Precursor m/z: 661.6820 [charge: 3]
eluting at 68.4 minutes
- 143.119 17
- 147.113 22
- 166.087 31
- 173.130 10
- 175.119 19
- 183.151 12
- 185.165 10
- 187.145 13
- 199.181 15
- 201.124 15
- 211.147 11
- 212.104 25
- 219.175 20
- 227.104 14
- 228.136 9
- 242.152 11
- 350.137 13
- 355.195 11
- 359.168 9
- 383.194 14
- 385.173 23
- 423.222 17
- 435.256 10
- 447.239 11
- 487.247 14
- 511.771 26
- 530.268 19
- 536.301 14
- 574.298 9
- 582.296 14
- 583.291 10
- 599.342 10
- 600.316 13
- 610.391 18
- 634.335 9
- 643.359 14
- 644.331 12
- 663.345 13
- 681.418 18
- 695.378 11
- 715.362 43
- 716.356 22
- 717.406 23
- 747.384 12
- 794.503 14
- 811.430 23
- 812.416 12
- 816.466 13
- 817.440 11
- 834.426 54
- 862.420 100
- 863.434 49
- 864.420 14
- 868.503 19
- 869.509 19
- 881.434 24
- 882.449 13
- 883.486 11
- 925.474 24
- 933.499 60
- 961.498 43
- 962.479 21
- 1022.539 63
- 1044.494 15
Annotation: y1 = 147.113 | internal PGG = 212.104 | y3 = 423.222 | b3 = 447.239 | y8 2+ = 511.771 | y4 = 536.301 | b5-H2O = 583.291 | internal PNFQL = 600.316 | y11 2+ = 663.345 | b7 = 715.362 | internal PNFQLF = 747.384 | y6 = 811.430 | a8 = 834.426 | b8 = 862.420 | y7 = 925.474 | a9 = 933.499 | b9 = 961.498 | y8 = 1022.539
Top candidate: [Formyl]-YVRPGGGFVPNFQLFEK (prob. 0.80)
Precursor neutral mass: 1982.024 Da

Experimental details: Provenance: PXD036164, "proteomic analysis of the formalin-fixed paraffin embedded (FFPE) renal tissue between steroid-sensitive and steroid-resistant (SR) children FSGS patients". Biological source: Homo sapiens. The sample: material: kidney biopsy, formalin-fixed paraffin-embedded; clinical group: focal segmental glomerulosclerosis (children). The peptides come from proteins digested with trypsin. Mass spectrometer Q Exactive HF, fragmentation HCD.